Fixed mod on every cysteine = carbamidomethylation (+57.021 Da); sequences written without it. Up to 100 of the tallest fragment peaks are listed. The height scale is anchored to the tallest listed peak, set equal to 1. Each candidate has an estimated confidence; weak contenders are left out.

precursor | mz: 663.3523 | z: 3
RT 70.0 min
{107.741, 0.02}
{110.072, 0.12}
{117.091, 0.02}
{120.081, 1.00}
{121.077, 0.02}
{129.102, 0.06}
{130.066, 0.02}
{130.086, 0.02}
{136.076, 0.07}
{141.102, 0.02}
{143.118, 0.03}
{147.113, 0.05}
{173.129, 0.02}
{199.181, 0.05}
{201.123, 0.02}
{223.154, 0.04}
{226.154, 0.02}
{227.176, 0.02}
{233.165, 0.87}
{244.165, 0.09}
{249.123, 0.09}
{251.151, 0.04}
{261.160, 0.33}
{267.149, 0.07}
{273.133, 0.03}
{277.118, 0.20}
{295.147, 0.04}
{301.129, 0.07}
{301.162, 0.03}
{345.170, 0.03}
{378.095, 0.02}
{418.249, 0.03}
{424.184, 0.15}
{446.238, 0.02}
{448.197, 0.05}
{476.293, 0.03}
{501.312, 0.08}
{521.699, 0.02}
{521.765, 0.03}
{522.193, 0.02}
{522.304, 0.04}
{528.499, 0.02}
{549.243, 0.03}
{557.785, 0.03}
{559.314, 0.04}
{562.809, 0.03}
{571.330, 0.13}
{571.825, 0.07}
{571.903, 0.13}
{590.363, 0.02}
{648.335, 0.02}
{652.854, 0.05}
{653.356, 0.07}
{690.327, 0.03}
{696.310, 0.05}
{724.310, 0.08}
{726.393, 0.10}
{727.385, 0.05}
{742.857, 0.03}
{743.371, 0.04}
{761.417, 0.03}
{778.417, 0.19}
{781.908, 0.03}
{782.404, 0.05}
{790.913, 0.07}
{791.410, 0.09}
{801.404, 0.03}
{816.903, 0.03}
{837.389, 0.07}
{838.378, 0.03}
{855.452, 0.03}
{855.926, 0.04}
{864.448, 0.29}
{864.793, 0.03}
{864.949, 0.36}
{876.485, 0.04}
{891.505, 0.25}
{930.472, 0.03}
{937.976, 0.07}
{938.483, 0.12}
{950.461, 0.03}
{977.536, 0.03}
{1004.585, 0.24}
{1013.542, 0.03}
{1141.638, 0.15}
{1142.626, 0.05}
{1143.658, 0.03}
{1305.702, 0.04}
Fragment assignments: 110.072 (H immonium); 120.081 (F immonium); 129.102 (y1-H2O+); 130.086 (y1-NH3+); 136.076 (Y immonium); 147.113 (y1+); 199.181 (int LL-CO); 223.154 (int HL-CO); 226.154 (y2-H2O+); 227.176 (int LL); 233.165 (a2+); 244.165 (y2+); 249.123 (int FE-CO); 251.151 (int HL); 261.160 (b2+); 273.133 (int YH-CO); 277.118 (int FE); 301.129 (int YH); 424.184 (int FFE); 448.197 (int FYH); 501.312 (y4+); 562.809 (y9-NH3++); 571.330 (y9++); 652.854 (y10++); 653.356 (y10++ iso1); 726.393 (y11++); 778.417 (y6+); 781.908 (y12-H2O++); 782.404 (y12-NH3++); 790.913 (y12++); 791.410 (y12++ iso1); 855.452 (y13-H2O++); 855.926 (y13-NH3++); 864.448 (y13++); 864.949 (y13++ iso1); 891.505 (y7+); 937.976 (y14++); 938.483 (y14++ iso1); 1004.585 (y8+); 1141.638 (y9+)
First choice: LFFEFYHLLNYTRPK
Confidence in the match: almost certain, 99%
Formula: C99H138N22O22
Calculated mass: 1987.0356 Da
Matched intensity: 78%
Backbone bonds with an ion: 12 of 14
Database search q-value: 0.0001
Protein match: DNA (cytosine-5)-methyltransferase 3B (Dnmt3b, O88509)
Residues whose order the peaks leave open: N10-Y11, T12-R13

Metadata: The sample comes from Mus musculus. Recorded for this sample: strain: E14 mouse embryonic stem cells; material: cell lysate; genotype: stable expression of human PADI4; extract: cyclic peptide pull-down. Peptides were produced with trypsin as the protease. Acquisition: HCD on Q Exactive.